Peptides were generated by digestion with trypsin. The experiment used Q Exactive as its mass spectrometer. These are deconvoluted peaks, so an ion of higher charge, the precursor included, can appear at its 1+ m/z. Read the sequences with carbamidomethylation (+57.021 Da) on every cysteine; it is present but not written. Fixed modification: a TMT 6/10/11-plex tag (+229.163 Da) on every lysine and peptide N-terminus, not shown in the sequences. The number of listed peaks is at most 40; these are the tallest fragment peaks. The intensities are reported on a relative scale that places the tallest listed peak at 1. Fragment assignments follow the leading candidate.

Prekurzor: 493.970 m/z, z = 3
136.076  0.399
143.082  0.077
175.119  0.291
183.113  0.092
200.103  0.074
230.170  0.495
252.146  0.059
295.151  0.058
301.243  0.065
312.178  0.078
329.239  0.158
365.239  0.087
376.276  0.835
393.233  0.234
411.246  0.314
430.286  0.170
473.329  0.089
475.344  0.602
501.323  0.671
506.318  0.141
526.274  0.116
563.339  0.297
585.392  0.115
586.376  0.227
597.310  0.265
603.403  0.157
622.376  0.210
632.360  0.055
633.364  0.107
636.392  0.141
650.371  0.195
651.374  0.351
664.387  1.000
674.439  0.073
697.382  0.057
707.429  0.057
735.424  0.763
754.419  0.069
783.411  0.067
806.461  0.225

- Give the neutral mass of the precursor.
  1478.888 Da = 3 × (m/z − 1.00728).

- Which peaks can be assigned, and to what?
  imm. Y 136.076
int AA 143.082
int AQ 200.103
intact tag 230.170
a(1) 301.243
b(1) 329.239
y(1) 376.276
b(2) 430.286
a(3) 473.329
y(2) 475.344
b(3) 501.323
y(3)-H2O 585.392
y(3)-NH3 586.376
y(3) 603.403
a(4) 636.392
b(4) 664.387
y(4) 674.439
a(5) 707.429
b(5) 735.424
b(6) 806.461

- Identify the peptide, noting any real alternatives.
  #1 VTAYAAAQVK (confident, 99%)

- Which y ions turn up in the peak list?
  y1, y2, y3 and y4.